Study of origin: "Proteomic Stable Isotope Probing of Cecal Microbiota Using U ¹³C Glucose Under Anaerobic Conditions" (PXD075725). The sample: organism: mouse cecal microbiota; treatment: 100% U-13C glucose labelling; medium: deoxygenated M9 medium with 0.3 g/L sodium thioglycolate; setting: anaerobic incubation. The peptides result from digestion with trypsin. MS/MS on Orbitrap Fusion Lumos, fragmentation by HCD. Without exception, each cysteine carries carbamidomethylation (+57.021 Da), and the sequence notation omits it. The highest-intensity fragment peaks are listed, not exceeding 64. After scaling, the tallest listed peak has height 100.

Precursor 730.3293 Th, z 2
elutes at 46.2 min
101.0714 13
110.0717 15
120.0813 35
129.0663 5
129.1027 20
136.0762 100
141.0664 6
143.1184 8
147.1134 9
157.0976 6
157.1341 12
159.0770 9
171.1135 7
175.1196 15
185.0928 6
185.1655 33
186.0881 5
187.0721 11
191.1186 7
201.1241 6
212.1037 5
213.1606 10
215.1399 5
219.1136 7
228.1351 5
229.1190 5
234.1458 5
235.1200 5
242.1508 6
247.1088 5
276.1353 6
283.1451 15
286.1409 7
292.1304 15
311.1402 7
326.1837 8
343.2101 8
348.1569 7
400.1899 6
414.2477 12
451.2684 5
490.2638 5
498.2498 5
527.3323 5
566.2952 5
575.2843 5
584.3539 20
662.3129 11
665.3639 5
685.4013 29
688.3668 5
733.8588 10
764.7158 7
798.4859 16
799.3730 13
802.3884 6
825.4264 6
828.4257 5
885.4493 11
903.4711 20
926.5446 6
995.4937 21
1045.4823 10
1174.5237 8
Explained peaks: 136.0762: immonium Y | 159.0770: a_2 | 175.1196: y_1 | 187.0721: b_2 | 286.1409: b_3 | 451.2684: y_3 | 566.2952: y_4 | 665.3639: y_5 | 828.4257: y_6 | 885.4493: y_7 | 1045.4823: y_8 | 1174.5237: y_9
Sequence: DAVECGYVDLYR
ID confidence: secure
Chemical formula: C63H94N16O22S
Theoretical neutral mass: 1458.6449 Da
Precursor mass error: -0.6 ppm
Matched intensity: 27%
Bond coverage: 9 of 11
Neutral mass: 1458.644 Da